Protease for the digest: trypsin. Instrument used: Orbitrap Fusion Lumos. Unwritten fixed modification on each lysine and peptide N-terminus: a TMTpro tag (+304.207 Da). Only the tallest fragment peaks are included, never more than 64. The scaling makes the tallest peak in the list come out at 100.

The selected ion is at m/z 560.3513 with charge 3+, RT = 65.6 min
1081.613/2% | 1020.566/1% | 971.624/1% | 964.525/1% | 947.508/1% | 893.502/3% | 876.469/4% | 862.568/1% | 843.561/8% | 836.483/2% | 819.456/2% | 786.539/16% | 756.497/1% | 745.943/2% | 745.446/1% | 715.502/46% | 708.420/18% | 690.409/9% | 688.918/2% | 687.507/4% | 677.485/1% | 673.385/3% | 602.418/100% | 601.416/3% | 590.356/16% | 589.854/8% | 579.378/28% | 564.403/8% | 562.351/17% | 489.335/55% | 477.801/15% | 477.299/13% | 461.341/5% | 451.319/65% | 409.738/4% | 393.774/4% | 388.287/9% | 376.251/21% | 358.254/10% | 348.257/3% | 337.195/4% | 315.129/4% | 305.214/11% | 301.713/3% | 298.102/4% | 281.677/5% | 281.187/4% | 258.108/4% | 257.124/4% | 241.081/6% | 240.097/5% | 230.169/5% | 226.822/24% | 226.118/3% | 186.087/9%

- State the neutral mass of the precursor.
  (m/z − 1.00728) × 3 = 1678.032 Da.

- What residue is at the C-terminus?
  Lysine, symbol K.

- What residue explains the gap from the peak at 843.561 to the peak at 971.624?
  gap=128.063; residue=glutamine (Q); residue mass=128.059

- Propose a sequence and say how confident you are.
  AILLAGQEQK (confidence 0.99)

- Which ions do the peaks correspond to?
  186.09  int. GQ
240.10  int. QE-H2O
257.12  int. AGQ
258.11  int. QE
281.68  y2-NH3^2+
305.21  tag ion
315.13  int. GQE
348.26  a1
376.25  b1
409.74  y4-H2O^2+
451.32  y1
461.34  a2
489.34  b2
562.35  y2-NH3
579.38  y2
602.42  b3
687.51  a4
690.41  y3-H2O
708.42  y3
715.50  b4
786.54  b5
819.46  y4-NH3
836.48  y4
843.56  b6
876.47  y5-NH3
893.50  y5
947.51  y6-NH3
971.62  b7